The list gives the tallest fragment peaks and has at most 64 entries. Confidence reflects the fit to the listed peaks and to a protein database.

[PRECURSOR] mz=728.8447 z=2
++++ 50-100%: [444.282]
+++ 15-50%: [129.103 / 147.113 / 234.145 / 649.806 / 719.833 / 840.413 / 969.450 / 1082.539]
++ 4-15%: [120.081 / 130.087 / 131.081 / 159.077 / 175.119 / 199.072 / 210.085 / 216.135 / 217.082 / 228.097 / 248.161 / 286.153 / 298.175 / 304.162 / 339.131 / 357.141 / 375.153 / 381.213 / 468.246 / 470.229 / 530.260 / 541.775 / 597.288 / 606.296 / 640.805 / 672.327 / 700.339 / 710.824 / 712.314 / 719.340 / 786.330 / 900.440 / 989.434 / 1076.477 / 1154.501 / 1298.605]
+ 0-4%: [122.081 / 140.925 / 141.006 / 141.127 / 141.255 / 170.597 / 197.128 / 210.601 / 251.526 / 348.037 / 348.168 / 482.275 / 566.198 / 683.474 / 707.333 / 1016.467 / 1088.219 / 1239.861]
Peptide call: GTSELEKDESFSK (99%)
Modified residues: none
Precursor error: +1.3 ppm
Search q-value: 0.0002
Observed mass: 1455.675 Da
Order taken from the database: none
Assigned peaks:
147.113 y1
234.145 y2
381.213 y3
468.246 y4
597.288 y5
712.314 y6
840.413 y7
969.450 y8
1082.539 y9
541.775 y9^2+
606.296 y10^2+
1298.605 y11
649.806 y11^2+
700.339 y12^2+
159.077 b2
375.153 b4
989.434 b9
1076.477 b10
129.103 y1-18
130.087 y1-17
216.135 y2-18
640.805 y11-18^2+
228.097 b3-18
357.141 b4-18
470.229 b5-18
131.081 a2
719.833 p-18^2+
199.072 SE-18 internal
217.082 SE internal
120.081 immonium F

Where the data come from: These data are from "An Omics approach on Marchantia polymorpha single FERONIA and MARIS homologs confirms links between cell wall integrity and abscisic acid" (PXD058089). The sample comes from Marchantia polymorpha. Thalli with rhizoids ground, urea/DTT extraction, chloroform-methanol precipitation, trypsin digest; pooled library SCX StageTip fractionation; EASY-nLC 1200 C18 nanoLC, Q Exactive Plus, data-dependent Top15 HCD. Sample details: run type: fraction series; material: thallus with rhizoids; pooled conditions: Tak-1, Tak-2, Mpfer-1, Mpmri-1; extract: strong cation exchange fractionation; fraction: SCX fraction 6. Protease used: trypsin. Fragmentation was carried out by HCD, with Q Exactive Plus as the instrument.